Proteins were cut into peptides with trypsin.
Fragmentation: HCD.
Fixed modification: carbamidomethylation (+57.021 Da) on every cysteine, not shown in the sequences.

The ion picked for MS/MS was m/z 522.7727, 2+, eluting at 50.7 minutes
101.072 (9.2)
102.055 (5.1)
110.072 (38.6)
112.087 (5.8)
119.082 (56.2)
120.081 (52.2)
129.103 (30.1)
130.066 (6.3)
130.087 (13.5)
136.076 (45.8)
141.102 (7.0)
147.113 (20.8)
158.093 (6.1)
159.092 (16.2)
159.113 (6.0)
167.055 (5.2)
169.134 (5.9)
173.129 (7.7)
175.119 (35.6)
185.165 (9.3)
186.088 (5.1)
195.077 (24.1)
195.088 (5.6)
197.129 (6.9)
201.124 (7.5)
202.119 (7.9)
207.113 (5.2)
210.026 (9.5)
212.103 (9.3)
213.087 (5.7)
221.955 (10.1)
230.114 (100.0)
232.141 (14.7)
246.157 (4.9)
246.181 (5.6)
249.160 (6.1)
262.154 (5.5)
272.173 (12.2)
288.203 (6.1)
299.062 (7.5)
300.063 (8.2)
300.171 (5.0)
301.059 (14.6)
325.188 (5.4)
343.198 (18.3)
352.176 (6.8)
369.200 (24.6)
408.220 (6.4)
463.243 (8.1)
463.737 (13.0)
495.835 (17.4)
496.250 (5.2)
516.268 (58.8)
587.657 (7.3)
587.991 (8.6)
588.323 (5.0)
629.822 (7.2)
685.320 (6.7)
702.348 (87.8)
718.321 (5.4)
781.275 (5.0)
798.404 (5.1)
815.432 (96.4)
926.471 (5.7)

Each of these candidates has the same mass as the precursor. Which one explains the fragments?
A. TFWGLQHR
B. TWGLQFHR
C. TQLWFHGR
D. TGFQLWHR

It is C, TQLWFHGR. Matched b and y ions stand at 1 for A, 1 for B, 9 for C and 1 for D.

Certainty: 0.99
Ions assigned:
ion	m/z
y1 +R	175.119
y2 +G	232.141
y3 +H	369.200
y4 +F	516.268
y5 +W	702.348
y6 +L	815.432
y6^2	408.220
b2 +TQ	230.114
b3 +L	343.198
y1-NH3	158.093
y3-NH3	352.176
y5-NH3	685.320
y6-NH3	798.404
y7-NH3	926.471
y7-NH3^2	463.737
b2-H2O	212.103
b2-NH3	213.087
b3-H2O	325.188
a2	202.119
HG internal	195.088
LW internal	300.171
immonium Q	101.072
immonium H	110.072
immonium R-NH3	112.087
immonium F	120.081
immonium W	159.092